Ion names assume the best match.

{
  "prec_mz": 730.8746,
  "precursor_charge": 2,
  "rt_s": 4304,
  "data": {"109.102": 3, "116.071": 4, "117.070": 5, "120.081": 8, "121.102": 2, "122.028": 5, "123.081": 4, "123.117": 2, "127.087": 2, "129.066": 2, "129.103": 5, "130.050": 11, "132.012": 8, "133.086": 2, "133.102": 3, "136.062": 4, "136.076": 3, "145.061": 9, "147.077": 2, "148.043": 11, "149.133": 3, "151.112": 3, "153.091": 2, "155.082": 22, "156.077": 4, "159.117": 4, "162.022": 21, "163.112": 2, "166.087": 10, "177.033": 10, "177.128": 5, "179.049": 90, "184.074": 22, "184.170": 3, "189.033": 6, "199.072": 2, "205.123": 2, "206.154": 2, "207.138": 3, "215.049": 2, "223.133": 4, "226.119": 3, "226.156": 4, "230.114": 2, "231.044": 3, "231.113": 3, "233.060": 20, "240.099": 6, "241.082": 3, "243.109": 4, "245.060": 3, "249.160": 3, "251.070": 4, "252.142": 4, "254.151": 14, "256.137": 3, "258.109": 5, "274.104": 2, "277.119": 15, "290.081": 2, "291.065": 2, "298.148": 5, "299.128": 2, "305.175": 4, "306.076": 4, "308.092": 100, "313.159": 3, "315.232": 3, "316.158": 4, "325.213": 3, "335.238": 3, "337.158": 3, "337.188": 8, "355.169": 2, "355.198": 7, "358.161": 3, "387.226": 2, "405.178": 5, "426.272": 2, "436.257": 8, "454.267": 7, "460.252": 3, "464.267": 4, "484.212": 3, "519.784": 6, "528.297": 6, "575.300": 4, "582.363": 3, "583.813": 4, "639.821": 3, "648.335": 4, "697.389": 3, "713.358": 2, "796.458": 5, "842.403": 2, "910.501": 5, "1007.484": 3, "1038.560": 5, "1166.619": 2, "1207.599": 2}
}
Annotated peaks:
120.081: immonium F
127.087: a2
155.082: b2
166.087: y1
226.156: a3
254.151: b3
277.119: y2-H2O
337.188: b4-H2O
355.198: b4
405.178: y3-H2O
426.272: a5
436.257: b5-H2O
454.267: b5
519.784: b10^2
575.300: b11-NH3^2
582.363: b6
583.813: b11^2
639.821: b12-NH3^2
648.335: b12^2
697.389: b7
796.458: b8
910.501: b9
1007.484: y8
1038.560: b10
1166.619: b11
1207.599: y10
Best hit: PGVTVKDVNQQEF
Probability: 99%
Other contenders: none found
Mods: none
Theoretical neutral mass: 1459.7307 Da
Explained intensity: 24%
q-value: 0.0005
From protein: Small ribosomal subunit protein eS19 (Rps19, Q9CZX8)
Location: 2-14
Taxon: Mus musculus
Residues whose order the peaks leave open: P1-G2

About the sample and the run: This sample is of Mus musculus origin. Enzyme field: none; sample not digested. Fragmentation was done with HCD.